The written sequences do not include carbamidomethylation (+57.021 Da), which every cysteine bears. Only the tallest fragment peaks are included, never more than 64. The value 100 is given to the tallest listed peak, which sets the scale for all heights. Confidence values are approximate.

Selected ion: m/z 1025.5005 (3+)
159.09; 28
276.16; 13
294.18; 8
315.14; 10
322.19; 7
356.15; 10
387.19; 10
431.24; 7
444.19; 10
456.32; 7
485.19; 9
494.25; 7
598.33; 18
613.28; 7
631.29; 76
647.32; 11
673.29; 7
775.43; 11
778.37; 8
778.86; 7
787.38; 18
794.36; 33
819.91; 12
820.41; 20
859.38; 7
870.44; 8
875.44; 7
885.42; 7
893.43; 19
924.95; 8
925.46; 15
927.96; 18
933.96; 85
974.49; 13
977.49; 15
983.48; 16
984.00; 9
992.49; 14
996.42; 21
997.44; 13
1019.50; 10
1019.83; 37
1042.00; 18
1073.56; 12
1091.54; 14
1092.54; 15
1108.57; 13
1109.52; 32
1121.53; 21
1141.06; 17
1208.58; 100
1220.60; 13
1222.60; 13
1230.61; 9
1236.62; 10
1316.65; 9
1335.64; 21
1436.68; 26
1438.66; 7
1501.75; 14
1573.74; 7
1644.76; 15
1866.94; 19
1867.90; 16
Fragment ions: y2+ 276.16 | y5+ 631.29 | y6+ 794.36 | y7+ 893.43 | y8+ 992.49 | y9+ 1121.53 | y10+ 1220.60 | y11+ 1335.64 | y12+ 1436.68 | y13+ 1573.74 | y13++ 787.38 | y15++ 885.42 | y16+ 1866.94 | y16++ 933.96 | y17++ 983.48 | y19++ 1108.57 | b3+ 315.14 | b4+ 444.19 | b7+ 673.29 | b8+ 859.38 | b9+ 996.42 | b10+ 1109.52 | b11+ 1208.58 | b14+ 1501.75 | b15++ 819.91 | b16++ 870.44 | b17++ 927.96 | b18++ 977.49 | b19++ 1042.00 | b20++ 1091.54 | b21++ 1141.06 | b22++ 1222.60 | y3-H2O+ 387.19 | y5-H2O+ 613.28 | y8-H2O+ 974.49 | y13-H2O++ 778.37 | y13-NH3++ 778.86 | y16-H2O++ 924.95 | y16-NH3++ 925.46 | parent-H2O+++ 1019.50 | parent-NH3+++ 1019.83 | internal-VPP 294.18 | internal-PEE 356.15 | internal-PPVH 431.24 | internal-PEEE 485.19 | internal-GWHI 494.25 | internal-PPVHTD 647.32 | W immonium 159.09 | b15++ M+1 820.41
ID: AGWEATGWHIVPPVHTDVEVVYPEEEK
Confidence: confident
Formula: C142H204N34O43 | Precursor mass error: -0.8 ppm | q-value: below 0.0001 | Order taken from the database: A1-W3, A5-G7, P13-V14, P23-E25, E26-K27

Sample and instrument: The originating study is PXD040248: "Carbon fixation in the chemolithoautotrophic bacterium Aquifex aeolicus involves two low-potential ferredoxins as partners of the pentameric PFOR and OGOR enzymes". Sample: Aquifex aeolicus. Protease for the digest: trypsin. Fragmentation by HCD; spectra measured on Q Exactive.